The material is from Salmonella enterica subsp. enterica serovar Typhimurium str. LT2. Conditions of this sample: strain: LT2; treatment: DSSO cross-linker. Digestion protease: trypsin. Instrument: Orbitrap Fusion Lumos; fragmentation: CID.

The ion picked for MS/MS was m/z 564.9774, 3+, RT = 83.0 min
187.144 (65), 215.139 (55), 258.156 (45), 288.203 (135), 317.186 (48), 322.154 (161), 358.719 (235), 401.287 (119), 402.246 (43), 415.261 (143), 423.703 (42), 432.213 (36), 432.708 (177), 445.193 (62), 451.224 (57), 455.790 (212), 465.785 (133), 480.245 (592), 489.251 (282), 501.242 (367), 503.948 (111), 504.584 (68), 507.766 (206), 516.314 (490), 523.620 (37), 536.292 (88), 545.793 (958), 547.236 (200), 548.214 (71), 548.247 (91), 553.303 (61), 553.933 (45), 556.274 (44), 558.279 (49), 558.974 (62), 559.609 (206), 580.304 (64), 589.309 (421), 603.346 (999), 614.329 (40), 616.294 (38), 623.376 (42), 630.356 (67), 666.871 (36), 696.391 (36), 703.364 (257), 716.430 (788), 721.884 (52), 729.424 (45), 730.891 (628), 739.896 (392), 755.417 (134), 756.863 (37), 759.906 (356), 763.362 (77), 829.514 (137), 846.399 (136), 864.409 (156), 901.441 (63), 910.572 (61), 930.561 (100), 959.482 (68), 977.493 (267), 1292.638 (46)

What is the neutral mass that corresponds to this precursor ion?
The expression (m/z − 1.00728) × 3 evaluates to 1691.910 Da.

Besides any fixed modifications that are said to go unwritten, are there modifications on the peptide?
Negative.

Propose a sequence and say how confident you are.
TIEANSFTIISDIIR (99%)

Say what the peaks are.
m/z 288.20: y(2)
m/z 401.29: y(3)
m/z 516.31: y(4)
m/z 603.35: y(5)
m/z 716.43: y(6)
m/z 358.72: y(6) 2+
m/z 829.51: y(7)
m/z 415.26: y(7) 2+
m/z 930.56: y(8)
m/z 465.79: y(8) 2+
m/z 739.90: y(13) 2+
m/z 215.14: b(2)
m/z 616.29: b(6)
m/z 763.36: b(7)
m/z 864.41: b(8)
m/z 977.49: b(9)
m/z 1292.64: b(12)
m/z 730.89: y(13)-H2O 2+
m/z 846.40: b(8)-H2O
m/z 959.48: b(9)-H2O
m/z 187.14: a(2)
m/z 558.97: precursor-H2O 3+

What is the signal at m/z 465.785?
m/z 465.785 is assigned as y(8) 2+, that is, the last 8 residues (TIISDIIR), charge 2+.

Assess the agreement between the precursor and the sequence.
By calculation the m/z is 564.9771, which means an error of +0.6 ppm.